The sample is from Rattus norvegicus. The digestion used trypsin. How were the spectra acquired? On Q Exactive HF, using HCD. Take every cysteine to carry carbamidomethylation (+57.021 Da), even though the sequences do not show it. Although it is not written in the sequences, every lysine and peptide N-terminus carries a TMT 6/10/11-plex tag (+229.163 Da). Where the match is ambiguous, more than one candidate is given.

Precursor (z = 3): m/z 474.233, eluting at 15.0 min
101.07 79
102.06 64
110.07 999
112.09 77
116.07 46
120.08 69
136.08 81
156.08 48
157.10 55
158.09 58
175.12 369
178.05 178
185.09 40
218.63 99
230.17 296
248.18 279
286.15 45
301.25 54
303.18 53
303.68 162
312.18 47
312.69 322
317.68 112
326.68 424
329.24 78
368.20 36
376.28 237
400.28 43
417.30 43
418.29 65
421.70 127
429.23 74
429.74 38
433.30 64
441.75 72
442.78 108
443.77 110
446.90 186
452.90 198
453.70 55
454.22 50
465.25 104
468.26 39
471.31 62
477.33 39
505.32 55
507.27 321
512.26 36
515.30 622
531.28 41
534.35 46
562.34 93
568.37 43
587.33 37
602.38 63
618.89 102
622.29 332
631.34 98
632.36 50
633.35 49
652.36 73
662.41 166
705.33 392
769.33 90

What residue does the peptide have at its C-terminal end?
Arginine, i.e. R.

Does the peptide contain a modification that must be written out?
Yes. Modification list: deamidation on N3 and oxidation on M5.

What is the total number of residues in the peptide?
Its length is 10 residues.

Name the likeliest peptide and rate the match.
{"VAN[+0.9840]HM[+15.9949]DGFQR": "almost certain"}

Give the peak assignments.
y1	175.12
y2	303.18
y4	507.27
y5	622.29
y6	769.33
y7++	453.70
b1	329.24
b2	400.28
b3	515.30
b4	652.36
b4++	326.68
y1-NH3	158.09
y2-NH3	286.15
y6-CH4SO	705.33
y7-CH4SO++	421.70
b4-H2O++	317.68
a1	301.25
precursor-CH4SO+++	452.90
immonium Q	101.07
immonium H	110.07
immonium R-NH3	112.09
immonium F	120.08
whole tag	230.17

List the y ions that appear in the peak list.
y1, y2, y4, y5, y6 and y7.

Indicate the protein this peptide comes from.
Phosphatidylinositol-3-phosphatase SAC1 (Sacm1l, Q9ES21), residues 281 to 290.